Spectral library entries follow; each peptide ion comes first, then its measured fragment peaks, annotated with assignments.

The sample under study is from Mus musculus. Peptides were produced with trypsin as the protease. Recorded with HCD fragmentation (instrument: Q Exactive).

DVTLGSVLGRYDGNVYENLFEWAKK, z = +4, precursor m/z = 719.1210
1332.709	7
1327.675	65 y10
1223.128	81 y21^2
1215.129	18
1214.608	23 y21-NH3^2
1164.609	70 y9
1151.604	9
1147.590	9 y9-NH3
1146.610	8 y9-H2O
1118.562	40
1101.556	41 y18^2
1045.520	40
1045.007	24 y17^2
1035.561	47 y8
1019.493	35
928.801	8
921.518	23 y7
887.457	71 y23^3 13C
887.115	38 y23^3
881.439	9
875.433	12
873.087	6
872.451	11
853.439	41 y22^3
850.415	7
848.437	27
847.433	11
820.396	10
819.893	9
815.747	100 y21^3
811.083	7
810.407	25
808.433	56 y6
807.412	7
797.074	9
796.750	9 y20^3
735.033	9
734.713	8 y18^3
733.419	7
715.349	9 b14-H2O^2
706.344	13
697.347	7
691.343	8
678.813	7
674.319	11
667.348	8 b13^2
664.337	30 y10^2
663.291	6
661.362	23 y5
647.313	7
618.312	6
617.320	10
583.320	7
582.805	8 y9^2
553.743	5
537.271	8
532.327	20 y4
518.288	7 y8^2
491.883	5
440.251	6
429.232	6 b4
411.226	12 b4-H2O
383.231	6
346.244	7 y3
336.340	5
316.151	60 b3
298.141	93 b3-H2O
293.114	8 int. YE
275.208	7 y2
272.162	7 int. TLG
270.145	6 y6^3
268.168	5
254.149	7 int. TLG-H2O
245.076	6
240.099	6
228.136	7 int. NL
226.119	10
224.385	5
215.139	27 int. TL
215.103	79 b2
215.084	8
213.162	7 int. VL
201.124	7 int. VT
200.140	6 int. AK
197.128	6 int. TL-H2O
Chance of being right: 99%

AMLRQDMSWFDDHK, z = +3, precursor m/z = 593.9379
1294.536	8
1119.509	11 b9
990.454	7
934.416	55 y7
933.431	56 b8
916.410	14 b8-NH3
915.420	26 b8-H2O
905.433	10 a8
877.929	37
875.452	7
866.410	7
854.885	9 y13^2
847.379	42 y6
846.397	33 b7
829.398	43
801.504	12
793.883	48
791.939	9
789.363	23 y12^2
788.481	19
780.365	8 y12-H2O^2
757.937	26
744.347	61
733.341	6
729.429	11
717.356	7
715.357	79 b6
705.354	10
688.408	13
686.834	51
672.885	98
664.374	7
661.294	78 y5
644.311	11
643.284	16 y5-H2O
622.361	28
620.390	65
613.296	20
608.838	11
586.304	17
585.621	17
557.840	20
538.268	7
533.196	10
530.306	6
515.188	6 int. FDDH
514.223	29 y4
513.279	21 int. LRQD
499.626	16
496.212	8 y4-H2O
487.195	7
472.272	8 b4
467.711	7 y7^2
424.268	7
424.192	8 y6^2
415.677	11 y6-NH3^2
400.197	9 int. RQD
399.199	17 y3
387.190	7
385.703	32
383.192	8
381.190	6 y3-H2O
368.121	7 int. DDH
358.181	8 b6^2
355.071	7
331.150	10 y5^2
327.215	12
322.108	35
296.702	10
288.171	7 a3
284.172	52 y2
274.103	11
266.162	21 y2-H2O
265.085	12
261.163	8
253.093	7
247.166	19
246.124	13
237.091	23
215.140	7
213.106	7
203.085	14 b2
198.640	6
187.087	8
175.119	6
175.090	35 a2
171.114	6
169.097	24
166.966	13
159.092	100 immonium W
156.077	9
147.113	22 y1
143.118	17
141.103	17
136.076	14
132.081	14
130.087	16 y1-NH3
130.066	20
129.103	24 y1-H2O
127.087	44
Chance of being right: 99%

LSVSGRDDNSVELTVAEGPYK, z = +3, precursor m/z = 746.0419
1259.584	36 b12
1196.635	5
1146.512	6
1130.550	31 b11
1106.577	75 y10
1095.537	8
1092.542	7
1088.553	16 y10-H2O
1071.030	5
1067.539	7
1062.019	16 y20^2
1041.578	5
1039.583	54
1032.846	6
1031.479	46 b10
1018.995	25
1018.505	27 y19^2
1014.474	13
1013.454	24 b10-H2O
1011.260	6
1010.499	8
984.503	6
979.518	5
977.540	38 y9
969.478	23
968.963	7 y18^2
966.498	6
960.432	16
959.508	7 y9-H2O
944.443	7 b9
935.465	5
910.407	5
907.437	5
900.389	8
875.445	5
864.450	97 y8
825.190	5
809.357	6
796.422	4
777.418	5
763.409	73 y7
741.365	4
738.368	6
737.874	5
737.353	16 b14^2
736.861	18
736.380	16
735.881	5
728.360	20 b14-H2O^2
722.341	7
719.863	5
714.373	7
713.860	5
705.870	5
704.857	15
695.857	6
664.331	100 y6
663.321	7
630.298	27 b12^2
621.292	7 b12-H2O^2
593.298	28 y5
591.350	16
575.284	6 y5-H2O
565.774	8 b11^2
556.769	7 b11-H2O^2
551.783	7
542.778	15
535.287	28
516.740	5
516.245	6 b10^2
507.237	24 b10-H2O^2
502.253	4
501.261	7
464.253	64 y4
407.230	22 y3
396.151	5
378.145	5
358.211	6
357.250	22
326.171	5
314.997	21
282.183	5 b3-H2O
277.154	7
277.122	12
249.160	23
229.119	6 int. VE
225.125	5
223.988	5
219.150	5
215.140	15 int. LT
210.026	6
207.992	16
201.124	21 b2
197.129	5 int. LT-H2O
187.108	8 int. SV
185.165	5
175.119	5
173.129	24 a2
171.113	5 int. VA
166.966	29
Chance of being right: 99%

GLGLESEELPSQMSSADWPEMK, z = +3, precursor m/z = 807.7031
2148.443	10
1532.784	7
1493.629	9 y13
1467.661	7
1241.586	9
1240.599	11 b12
1181.490	42 y10
1062.551	8
1051.447	28
1050.460	57 y9
1038.189	11
1026.496	10 b10 13C
1025.496	9 b10
1009.510	10
1007.989	9
980.165	9
963.426	46 y8
941.887	6
928.455	55 b9
910.449	20 b9-H2O
900.447	7
876.379	24 y7
822.164	6
815.372	26 b8
811.648	8
805.354	38 y6
797.352	7 b8-H2O
795.374	9
789.357	55
779.369	99
777.348	12
775.401	10
763.364	22
747.313	27 y13^2
722.367	7
720.336	37
715.351	40
714.842	24
706.349	8
690.328	61 y5
677.804	5
636.828	7
591.282	7
556.792	8
531.226	8
516.229	7
513.213	7
504.249	100 y4
470.256	6 b5
426.043	6
403.193	6
358.140	8 int. PEM
346.126	9 int. ESE
341.217	7 b4
332.160	7
313.148	22 int. PSQ
295.139	27 int. PSQ-H2O
278.151	24 y2
270.143	6
228.133	22 b3
227.102	10 int. PE
217.081	5 int. ES
211.143	7 int. LP
202.118	5
200.760	5
185.092	12 int. PS
184.108	7
171.112	12 b2
Chance of being right: 99%

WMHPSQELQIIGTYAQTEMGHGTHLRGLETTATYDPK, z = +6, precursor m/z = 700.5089
1516.736	13
1354.129	8
1353.645	15
1353.137	8
1296.604	47
1289.079	7
1288.096	17
1287.592	7
1258.109	8
1250.606	28 b10
1218.062	26
1217.559	13
1199.582	64
1158.056	18 y21^2
1149.042	7 y21-H2O^2
1137.519	99 b9
1136.037	42
1127.519	17
1107.531	14 y20^2
1101.017	32
1100.521	18
1092.005	42
1091.502	15
1083.497	14
1068.531	29
1043.008	14 y19^2
1036.483	39
1027.481	8
1012.495	8
1009.459	56 b8
985.957	17
984.478	20 b17-NH3^2
983.480	19 y27^3
978.159	12
977.481	41 y18^2
949.485	16
945.793	48 y26^3
939.777	20
939.497	41
934.447	14
926.778	14 y25^3
921.436	21
902.435	15
896.373	100 b7
893.096	25 y24^3
888.454	19
887.427	13
880.447	20 y16^2
875.442	8
851.928	13 y15^2
838.739	45 y23^3
833.413	15
833.064	14
832.740	17
827.401	17
820.407	14
815.728	21
815.404	18
815.050	23 y22^3
809.061	35
803.395	16
793.895	8
772.376	39 y21^3
771.717	27
771.384	15
767.335	17 b6
752.868	7 b13-NH3^2
739.361	8
733.867	8
733.355	18
731.387	15
730.875	8
705.337	8
698.017	8
696.344	17
694.341	15 y6
683.339	14 int. PSQELQ
682.340	8 b11^2
678.384	17
633.327	8
625.805	49 b10^2
623.304	21 y5
617.296	8 b10-NH3^2
616.818	14
603.295	19
600.793	13
569.262	87 b9^2
567.295	20
560.752	25 b9-NH3^2
555.271	14
513.747	21
505.230	49 b8^2
491.236	23
455.186	41 b3
448.690	40 b7^2
442.195	8 int. PSQE
440.178	18 b7-NH3^2
393.177	13 int. GTYA
304.130	28
301.130	8
Chance of being right: 98%